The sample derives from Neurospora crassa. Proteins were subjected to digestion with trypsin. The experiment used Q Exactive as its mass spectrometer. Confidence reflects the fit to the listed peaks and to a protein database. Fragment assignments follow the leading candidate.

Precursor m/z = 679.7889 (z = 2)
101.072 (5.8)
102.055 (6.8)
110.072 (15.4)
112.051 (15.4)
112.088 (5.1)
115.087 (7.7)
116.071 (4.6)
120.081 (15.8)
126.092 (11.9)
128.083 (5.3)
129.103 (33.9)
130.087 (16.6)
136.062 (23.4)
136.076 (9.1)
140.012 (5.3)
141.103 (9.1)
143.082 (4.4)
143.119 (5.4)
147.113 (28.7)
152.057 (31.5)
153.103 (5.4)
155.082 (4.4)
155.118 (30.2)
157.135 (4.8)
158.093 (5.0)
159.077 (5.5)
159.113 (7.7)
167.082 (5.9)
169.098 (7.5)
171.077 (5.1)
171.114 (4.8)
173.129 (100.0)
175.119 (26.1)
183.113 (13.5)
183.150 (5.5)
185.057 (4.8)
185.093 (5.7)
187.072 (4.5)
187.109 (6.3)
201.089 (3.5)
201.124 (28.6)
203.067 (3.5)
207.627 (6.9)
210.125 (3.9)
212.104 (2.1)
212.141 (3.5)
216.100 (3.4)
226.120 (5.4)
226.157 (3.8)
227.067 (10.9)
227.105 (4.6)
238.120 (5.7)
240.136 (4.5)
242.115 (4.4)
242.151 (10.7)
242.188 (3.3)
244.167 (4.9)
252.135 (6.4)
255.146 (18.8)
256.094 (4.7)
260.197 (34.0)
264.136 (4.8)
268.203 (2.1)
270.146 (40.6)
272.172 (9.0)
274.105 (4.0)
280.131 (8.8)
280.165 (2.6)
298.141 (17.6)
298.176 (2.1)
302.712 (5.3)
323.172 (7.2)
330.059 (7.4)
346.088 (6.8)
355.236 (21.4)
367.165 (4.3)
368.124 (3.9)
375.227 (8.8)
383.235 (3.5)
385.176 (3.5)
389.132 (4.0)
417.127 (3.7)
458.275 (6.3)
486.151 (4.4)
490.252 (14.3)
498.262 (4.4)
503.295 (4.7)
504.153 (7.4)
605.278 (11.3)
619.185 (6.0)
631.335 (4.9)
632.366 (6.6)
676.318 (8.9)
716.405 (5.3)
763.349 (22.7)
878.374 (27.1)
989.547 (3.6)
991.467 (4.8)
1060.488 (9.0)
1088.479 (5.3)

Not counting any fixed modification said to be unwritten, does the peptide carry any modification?
Yes. On the peptide: phosphorylation on S3.

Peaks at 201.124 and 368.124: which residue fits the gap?
The gap amounts to 167.000; the matching residue is serine (S) with phosphorylation at residue mass 166.998.

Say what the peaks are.
y1 +K: 147.113
y2 +L: 260.197
y3 +D: 375.227
y4 +D: 490.252
y5 +D: 605.278
y6 +A: 676.318
y7 +S: 763.349
y8 +D: 878.374
y9 +L: 991.467
b2 +SL: 201.124
b3 +S(+79.97): 368.124
y1-H2O: 129.103
y1-NH3: 130.087
y2-H2O: 242.188
y10-H3PO4: 1060.488
b2-H2O: 183.113
b3-H3PO4: 270.146
b4-H3PO4: 383.235
b5-H3PO4: 498.262
a2: 173.129
internal DSA-H2O: 256.094
internal DSA: 274.105
internal DDD: 346.088
internal DSAD: 389.132
internal ADDD: 417.127

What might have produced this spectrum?
SLS(+79.97)LDSADDDLK
ID confidence: 0.90
Alternatives: S(+79.97)LSLDSADDDLK 0.10
Same sequence; the site is what is uncertain.

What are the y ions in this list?
y1, y2, y3, y4, y5, y6, y7, y8 and y9.

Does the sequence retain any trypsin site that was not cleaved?
No, none.

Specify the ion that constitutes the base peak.
The peak at m/z 173.129 is assigned to a2, which represents the first 2 residues (SL), charge 1+, minus CO.

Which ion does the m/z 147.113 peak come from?
m/z 147.113: y1, the last residue (K), charge 1+.